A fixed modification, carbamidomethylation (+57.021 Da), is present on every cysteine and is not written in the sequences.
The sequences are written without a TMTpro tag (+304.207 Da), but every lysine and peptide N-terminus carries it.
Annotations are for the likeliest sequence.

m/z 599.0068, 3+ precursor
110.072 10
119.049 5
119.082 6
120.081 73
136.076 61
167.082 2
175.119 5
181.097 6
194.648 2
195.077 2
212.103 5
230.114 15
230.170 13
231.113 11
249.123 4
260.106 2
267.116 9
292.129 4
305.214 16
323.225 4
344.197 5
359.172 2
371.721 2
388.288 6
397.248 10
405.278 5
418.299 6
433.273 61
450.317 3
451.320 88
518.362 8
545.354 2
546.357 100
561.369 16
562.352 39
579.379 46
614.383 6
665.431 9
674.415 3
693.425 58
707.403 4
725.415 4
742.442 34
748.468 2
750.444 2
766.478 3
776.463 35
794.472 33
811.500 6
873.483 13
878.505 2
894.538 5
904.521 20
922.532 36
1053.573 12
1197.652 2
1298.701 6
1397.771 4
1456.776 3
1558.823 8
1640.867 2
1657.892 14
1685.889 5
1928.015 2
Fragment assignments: 451.320 (y1 +K), 579.379 (y2 +Q), 742.442 (y3 +Y), 371.721 (y3++), 873.483 (y4 +M), 433.273 (b1 +Q), 546.357 (b2 +L), 693.425 (b3 +F), 794.472 (b4 +T), 922.532 (b5 +Q), 1053.573 (b6 +M), 561.369 (y2-H2O), 562.352 (y2-NH3), 725.415 (y3-NH3), 776.463 (b4-H2O), 904.521 (b5-H2O), 405.278 (a1), 518.362 (a2), 665.431 (a3), 766.478 (a4), 894.538 (a5), 212.103 (internal-TQ-H2O), 230.114 (internal-TQ), 231.113 (internal-FT-H2O), 249.123 (internal-FT), 260.106 (internal-QM), 292.129 (internal-YQ), 120.081 (immonium F), 136.076 (immonium Y), 305.214 (whole tag)
Proposed peptide: QLFTQMYQK
Confidence: almost certain
Precursor error: -0.5 ppm; Share of listed intensity explained: 83%; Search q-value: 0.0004; Order taken from the database: none

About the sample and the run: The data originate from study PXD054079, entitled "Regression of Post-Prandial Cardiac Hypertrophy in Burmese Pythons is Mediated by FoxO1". Taxon: Python bivittatus. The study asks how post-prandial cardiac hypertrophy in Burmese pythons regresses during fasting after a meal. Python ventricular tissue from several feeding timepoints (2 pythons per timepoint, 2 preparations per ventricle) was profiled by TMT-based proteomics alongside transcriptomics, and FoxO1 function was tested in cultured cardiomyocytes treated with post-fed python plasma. Sample conditions: material: heart ventricle tissue; mixed: pooled feeding timepoints (TMT multiplex). Protein digestion was performed with trypsin. Instrument of acquisition: Q Exactive HF-X. Peaks come from MaxQuant's processed lists, in which most multiply charged fragments are given as 1+.